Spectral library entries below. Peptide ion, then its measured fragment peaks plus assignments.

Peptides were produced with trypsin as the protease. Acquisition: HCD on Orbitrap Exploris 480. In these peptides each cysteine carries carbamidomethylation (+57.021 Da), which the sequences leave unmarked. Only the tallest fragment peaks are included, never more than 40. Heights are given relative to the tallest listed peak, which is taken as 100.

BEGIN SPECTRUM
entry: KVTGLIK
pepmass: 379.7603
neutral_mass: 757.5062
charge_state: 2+
peak|mz|Abundance|annotation
1|129.1024|100|y1-H2O
2|630.4187|52|y6
3|531.3505|52|y5
4|147.1129|51|y1
5|564.3142|50|
6|660.3683|44|
7|371.2493|40|parent-NH3++
8|195.0877|37|
9|175.1190|36|
10|167.0928|31|
11|130.0863|30|y1-NH3
12|362.1820|20|
13|110.0714|20|
14|272.1600|18|int. TGL
15|183.1493|18|
16|260.1968|17|y2
17|351.1899|17|
18|435.2714|16|
19|120.0809|16|
20|178.0612|14|
21|499.3238|14|b5
22|371.7257|13|
23|603.3461|12|
24|406.2291|12|
25|474.3040|11|
26|136.0758|9|
27|143.1180|9|
28|375.2353|9|
29|482.2972|9|b5-NH3
30|533.2679|9|
31|612.4087|8|b6
32|157.0972|8|
33|519.3147|8|
34|185.1649|8|
35|211.1442|8|b2-NH3
36|158.0925|7|
37|157.1335|7|
38|385.2440|7|int. TGLI
39|288.2031|7|
40|286.1398|7|
END SPECTRUM
Reliability: almost certain, 99%

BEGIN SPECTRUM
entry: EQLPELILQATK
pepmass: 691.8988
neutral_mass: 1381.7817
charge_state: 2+
peak|mz|Abundance|annotation
1|1012.6036|100|y9
2|258.1082|59|b2
3|240.0977|43|b2-H2O
4|506.8053|35|y9++
5|786.5083|17|y7
6|560.3401|16|y5
7|195.0875|15|
8|227.1025|15|int. PE
9|120.0808|15|
10|1125.6877|14|y10
11|129.0658|13|
12|340.1865|13|int. LPE
13|673.4256|12|y6
14|504.2515|11|
15|1074.6232|11|
16|915.5502|10|y8
17|147.0763|10|
18|353.1820|9|b3-H2O
19|1187.7042|8|
20|371.1924|8|b3
21|233.1647|8|
22|241.0816|8|b2-NH3
23|325.1868|8|
24|447.2590|8|y4
25|102.0549|7|a1
26|453.2707|7|int. LPEL
27|308.1726|7|
28|617.3380|7|
29|212.1029|6|
30|197.1283|6|
31|961.5385|5|
32|319.1975|5|y3
33|765.4508|5|
34|199.1076|5|int. PE-CO
35|563.3480|5|y10++
36|169.1333|5|
37|694.4133|5|int. PELILQ
38|1186.6831|5|
39|147.1128|5|y1
40|1087.6104|5|
END SPECTRUM
Reliability: almost certain, 99%

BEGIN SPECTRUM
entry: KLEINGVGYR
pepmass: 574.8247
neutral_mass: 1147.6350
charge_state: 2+
peak|mz|Abundance|annotation
1|907.4630|100|y8
2|129.1023|89|
3|1020.5472|65|y9
4|778.4205|39|y7
5|665.3366|38|y6
6|566.3126|20|parent-NH3++
7|551.2954|16|y5
8|197.1649|13|
9|659.3431|13|
10|185.1649|12|
11|101.1073|11|a1
12|242.1862|10|b2
13|658.3402|10|
14|330.1749|10|
15|175.1189|10|y1
16|371.2290|9|b3
17|329.6738|8|
18|395.2039|8|y3
19|224.1758|7|b2-H2O
20|353.2187|7|b3-H2O
21|225.1598|7|b2-NH3
22|889.4532|6|y8-H2O
23|565.8189|6|parent-H2O++
24|1030.5304|5|
25|890.4420|5|y8-NH3
26|213.1598|5|
27|648.3107|4|y6-NH3
28|243.1333|4|int. LE
29|100.8295|4|
30|456.3180|4|a4
31|484.3139|4|b4
32|215.1388|4|int. LE-CO
33|120.0809|4|
34|213.1236|4|
35|354.2006|4|b3-NH3
36|136.0758|3|imm Y
37|214.1912|3|a2
38|113.3944|3|
39|378.1773|3|y3-NH3
40|204.1345|3|
END SPECTRUM
Reliability: almost certain, 99%